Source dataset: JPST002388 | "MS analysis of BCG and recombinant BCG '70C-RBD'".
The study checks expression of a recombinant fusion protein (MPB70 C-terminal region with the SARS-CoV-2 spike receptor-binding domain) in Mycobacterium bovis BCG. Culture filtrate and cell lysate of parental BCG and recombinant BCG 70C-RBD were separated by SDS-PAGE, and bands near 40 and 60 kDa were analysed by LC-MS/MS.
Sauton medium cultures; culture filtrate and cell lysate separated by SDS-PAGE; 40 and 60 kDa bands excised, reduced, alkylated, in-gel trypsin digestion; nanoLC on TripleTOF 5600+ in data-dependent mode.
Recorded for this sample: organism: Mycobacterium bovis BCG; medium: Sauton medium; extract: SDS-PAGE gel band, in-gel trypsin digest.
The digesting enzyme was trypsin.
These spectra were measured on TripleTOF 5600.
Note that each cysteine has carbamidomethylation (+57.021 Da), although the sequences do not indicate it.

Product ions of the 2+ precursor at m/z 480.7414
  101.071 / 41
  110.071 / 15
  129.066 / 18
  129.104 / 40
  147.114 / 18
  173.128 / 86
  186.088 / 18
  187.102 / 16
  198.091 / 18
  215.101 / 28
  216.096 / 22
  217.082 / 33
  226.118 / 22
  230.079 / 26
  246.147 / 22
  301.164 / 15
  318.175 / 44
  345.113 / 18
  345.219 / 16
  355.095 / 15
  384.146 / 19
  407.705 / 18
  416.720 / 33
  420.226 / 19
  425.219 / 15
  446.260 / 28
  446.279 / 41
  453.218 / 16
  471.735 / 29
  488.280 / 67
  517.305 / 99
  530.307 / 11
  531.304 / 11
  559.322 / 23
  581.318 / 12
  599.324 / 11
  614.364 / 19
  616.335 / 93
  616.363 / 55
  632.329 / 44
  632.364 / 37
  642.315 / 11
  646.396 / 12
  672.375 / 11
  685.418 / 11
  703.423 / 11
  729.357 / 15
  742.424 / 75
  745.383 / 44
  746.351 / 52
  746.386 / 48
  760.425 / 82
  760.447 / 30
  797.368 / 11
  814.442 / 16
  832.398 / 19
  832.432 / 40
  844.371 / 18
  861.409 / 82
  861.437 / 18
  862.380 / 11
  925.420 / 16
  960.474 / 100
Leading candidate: GASEGAGLGNK
How sure: confident, 99%
Modified residues: none; Mass error: +1.1 ppm; Matched intensity: 36%; Observed mass: 959.468 Da; Stretches of unproven order: G1-A2, G7-L8, G9-N10
Ions assigned:
| m/z | ion |
|---|---|
| 960.47 | p |
| 616.34 | y7 |
| 488.28 | y5 |
| 318.18 | y3 |
| 745.38 | y8 |
| 101.07 | a2 |
| 129.10 | y1-H2O |
| 832.43 | y9 |
| 416.72 | y9(2+) |
| 471.74 | p-H2O(2+) |
| 559.32 | y6 |
| 216.10 | b3 |
| 384.15 | b5-H2O |
| 129.07 | b2 |
| 147.11 | y1 |
| 186.09 | int. GAG |
| 198.09 | b3-H2O |
| 407.71 | y9-H2O(2+) |
| 599.32 | y7-NH3 |
| 797.37 | b10-NH3 |